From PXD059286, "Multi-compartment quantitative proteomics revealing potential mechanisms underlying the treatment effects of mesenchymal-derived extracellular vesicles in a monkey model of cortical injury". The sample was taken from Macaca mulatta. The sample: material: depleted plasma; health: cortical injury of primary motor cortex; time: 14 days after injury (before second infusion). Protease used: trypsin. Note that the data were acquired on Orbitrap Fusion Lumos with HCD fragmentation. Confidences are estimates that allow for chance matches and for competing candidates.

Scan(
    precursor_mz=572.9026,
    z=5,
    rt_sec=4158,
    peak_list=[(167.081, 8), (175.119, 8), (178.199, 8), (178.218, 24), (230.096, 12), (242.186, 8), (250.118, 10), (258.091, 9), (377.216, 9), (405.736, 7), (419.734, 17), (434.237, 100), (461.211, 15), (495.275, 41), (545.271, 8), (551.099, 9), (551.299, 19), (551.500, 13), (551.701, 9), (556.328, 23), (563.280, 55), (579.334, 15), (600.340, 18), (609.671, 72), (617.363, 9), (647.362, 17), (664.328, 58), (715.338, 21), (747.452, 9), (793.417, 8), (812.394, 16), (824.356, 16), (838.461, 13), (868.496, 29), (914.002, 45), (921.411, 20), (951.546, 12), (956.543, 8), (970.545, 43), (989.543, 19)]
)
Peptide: LKNKLNYDPTIRPIC(+57.02)LPC(+57.02)TEGTTR (prob. 90%)
Modifications: carbamidomethylation on C15 and carbamidomethylation on C18
Theoretical neutral mass: 2859.4735 Da
Mass error: +1.1 ppm
Matched intensity: 67%
Observed mass: 2859.477 Da
Order not fixed by the main ion series: L1-K2, N3-D8, P9-I14
Ion assignments:
y1	175.119
internal PC(+57.02)-CO	230.096
b2	242.186
internal PC(+57.02)	258.091
y3	377.216
y4	434.237
y8^2	461.211
b8^2	495.275
y5-H2O	545.271
b14^3	556.328
y5	563.280
b15^3	609.671
b16^3	647.362
y6	664.328
y7	824.356
b15^2	914.002
y8	921.411
b16^2	970.545
b8	989.543